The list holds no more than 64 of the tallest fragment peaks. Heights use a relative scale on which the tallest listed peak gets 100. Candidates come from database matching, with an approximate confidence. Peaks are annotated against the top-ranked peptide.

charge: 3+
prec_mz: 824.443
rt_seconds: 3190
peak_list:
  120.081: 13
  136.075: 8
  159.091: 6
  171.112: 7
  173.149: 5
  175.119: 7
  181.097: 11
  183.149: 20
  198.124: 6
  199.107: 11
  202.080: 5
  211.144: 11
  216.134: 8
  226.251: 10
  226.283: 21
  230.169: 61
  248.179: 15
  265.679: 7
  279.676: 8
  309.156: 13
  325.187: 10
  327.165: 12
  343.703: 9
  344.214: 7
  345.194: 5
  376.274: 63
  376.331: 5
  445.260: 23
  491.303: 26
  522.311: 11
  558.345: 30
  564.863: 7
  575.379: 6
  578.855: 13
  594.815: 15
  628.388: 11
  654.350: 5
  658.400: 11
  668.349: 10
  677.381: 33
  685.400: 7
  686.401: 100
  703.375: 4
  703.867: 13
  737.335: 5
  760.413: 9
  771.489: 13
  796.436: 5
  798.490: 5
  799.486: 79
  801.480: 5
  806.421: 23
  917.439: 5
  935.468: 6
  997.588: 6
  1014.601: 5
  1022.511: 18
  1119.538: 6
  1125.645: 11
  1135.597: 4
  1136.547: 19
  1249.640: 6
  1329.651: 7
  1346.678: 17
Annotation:
mz,ion
376.274,y1
491.303,y2
677.381,y3
806.421,y4
935.468,y5
1022.511,y6
1136.547,y7
1249.640,y8
1346.678,y9
344.214,b1
445.260,b2
558.345,b3
686.401,b4
799.486,b5
997.588,b7
1125.645,b8
1329.651,y9-NH3
771.489,a5
171.112,internal PT-CO
181.097,internal PT-H2O
183.149,internal LP-CO
199.107,internal PT
202.080,internal NS
211.144,internal LP
309.156,internal PTQ-H2O
325.187,internal PLN
327.165,internal PTQ
159.091,imm W
230.169,whole tag
Top hit: [+229.1629]-NTIQLPTQPLNSEEWDK[+229.1629] [0.99]
Bond coverage: 15 of 16 | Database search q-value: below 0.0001 | Protein: Mitochondrial ribonuclease P catalytic subunit (PRORP, O15091) | Residues: 110-126 | Species: Homo sapiens | Neutral mass: 2470.307 Da

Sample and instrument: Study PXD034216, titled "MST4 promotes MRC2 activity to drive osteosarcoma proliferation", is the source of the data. This sample is of Homo sapiens origin. Sample details: strain: SaOS-2; material: osteosarcoma cells; tmt mix: MST4 overexpression and empty vector control, three replicates each. The proteins had been digested by trypsin. Instrument: Orbitrap Fusion, HCD.